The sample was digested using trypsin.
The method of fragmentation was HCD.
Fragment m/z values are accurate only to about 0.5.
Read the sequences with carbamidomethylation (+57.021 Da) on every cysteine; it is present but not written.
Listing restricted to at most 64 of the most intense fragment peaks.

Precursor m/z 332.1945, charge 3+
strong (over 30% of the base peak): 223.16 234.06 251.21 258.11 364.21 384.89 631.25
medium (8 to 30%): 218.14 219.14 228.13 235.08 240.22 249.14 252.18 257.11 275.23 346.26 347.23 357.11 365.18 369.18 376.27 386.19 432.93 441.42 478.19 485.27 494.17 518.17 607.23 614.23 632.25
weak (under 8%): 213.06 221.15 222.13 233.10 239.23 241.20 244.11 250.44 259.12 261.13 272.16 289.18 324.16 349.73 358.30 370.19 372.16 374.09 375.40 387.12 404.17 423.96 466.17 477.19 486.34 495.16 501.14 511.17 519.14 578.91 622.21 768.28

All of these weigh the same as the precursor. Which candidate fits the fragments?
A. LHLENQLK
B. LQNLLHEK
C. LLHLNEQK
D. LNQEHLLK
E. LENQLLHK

LLHLNEQK, candidate C.

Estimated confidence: almost certain
Matched peaks:
275.23: y2
404.17: y3
518.17: y4
631.25: y5
768.28: y6
384.89: y6^2
441.42: y7^2
364.21: b3
477.19: b4
239.23: b4^2
258.11: y2-17
386.19: y3-18
346.26: b3-18
257.11: y2-18 or y6^3
519.14: y4 M+1
632.25: y5 M+1